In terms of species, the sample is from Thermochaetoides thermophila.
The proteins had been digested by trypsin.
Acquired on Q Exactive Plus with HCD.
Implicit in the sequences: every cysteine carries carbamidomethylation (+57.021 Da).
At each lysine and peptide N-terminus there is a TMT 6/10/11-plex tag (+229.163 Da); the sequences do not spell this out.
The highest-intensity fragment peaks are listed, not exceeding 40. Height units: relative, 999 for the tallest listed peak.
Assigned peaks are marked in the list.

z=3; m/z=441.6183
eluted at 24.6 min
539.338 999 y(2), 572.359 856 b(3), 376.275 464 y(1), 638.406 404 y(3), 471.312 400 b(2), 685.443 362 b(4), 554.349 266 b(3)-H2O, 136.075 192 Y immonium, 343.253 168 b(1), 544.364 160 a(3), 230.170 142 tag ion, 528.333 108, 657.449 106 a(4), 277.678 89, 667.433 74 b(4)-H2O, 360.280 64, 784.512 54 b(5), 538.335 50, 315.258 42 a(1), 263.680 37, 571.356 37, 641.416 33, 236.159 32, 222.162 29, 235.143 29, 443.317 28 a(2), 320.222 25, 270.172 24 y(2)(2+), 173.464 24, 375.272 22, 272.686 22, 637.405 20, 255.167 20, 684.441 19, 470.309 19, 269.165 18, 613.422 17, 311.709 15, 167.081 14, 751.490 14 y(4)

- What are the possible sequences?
  #1 LQTLVYK [almost certain]

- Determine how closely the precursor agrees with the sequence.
  Taking 441.6198 as the calculated m/z, the error equals -3.4 ppm.

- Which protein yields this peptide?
  40S ribosomal protein s9-like protein (CTHT_0011770, G0S0Z4, Chaetomium thermophilum), residues 107 to 113.